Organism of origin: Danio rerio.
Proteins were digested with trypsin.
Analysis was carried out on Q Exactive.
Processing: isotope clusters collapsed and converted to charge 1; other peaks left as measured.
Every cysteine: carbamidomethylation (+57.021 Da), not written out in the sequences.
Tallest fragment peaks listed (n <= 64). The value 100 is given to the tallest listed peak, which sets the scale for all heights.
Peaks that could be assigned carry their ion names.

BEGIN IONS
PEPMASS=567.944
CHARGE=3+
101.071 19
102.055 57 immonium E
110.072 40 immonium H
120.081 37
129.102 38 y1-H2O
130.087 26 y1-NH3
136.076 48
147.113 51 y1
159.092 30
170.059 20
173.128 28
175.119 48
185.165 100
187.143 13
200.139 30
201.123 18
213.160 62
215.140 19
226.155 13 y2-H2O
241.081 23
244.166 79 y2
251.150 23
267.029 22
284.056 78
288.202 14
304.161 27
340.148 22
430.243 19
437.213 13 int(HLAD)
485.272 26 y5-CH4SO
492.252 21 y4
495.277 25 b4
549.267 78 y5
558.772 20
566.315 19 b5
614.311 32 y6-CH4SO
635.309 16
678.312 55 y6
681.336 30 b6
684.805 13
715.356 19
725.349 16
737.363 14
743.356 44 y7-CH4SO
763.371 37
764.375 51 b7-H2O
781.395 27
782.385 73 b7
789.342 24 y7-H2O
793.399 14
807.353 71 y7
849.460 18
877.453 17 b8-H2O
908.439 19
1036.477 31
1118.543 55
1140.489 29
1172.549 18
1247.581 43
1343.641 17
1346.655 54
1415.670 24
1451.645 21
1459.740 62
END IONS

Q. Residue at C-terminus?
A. The residue is lysine (K).

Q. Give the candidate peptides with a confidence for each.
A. LMHLADTIEEGTM[+15.9949]PK (confident)

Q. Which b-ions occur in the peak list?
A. b4, b5, b6 and b7.

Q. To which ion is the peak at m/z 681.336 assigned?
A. The peak at m/z 681.336 is b6: the first 6 residues (LMHLAD), charge 1+.

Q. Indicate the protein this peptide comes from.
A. Guanine nucleotide-binding protein (G protein), alpha transducing activity polypeptide 1 (gnat1, Q90WX6), residues 103 to 117.

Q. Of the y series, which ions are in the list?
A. y1, y2, y4, y5, y6 and y7.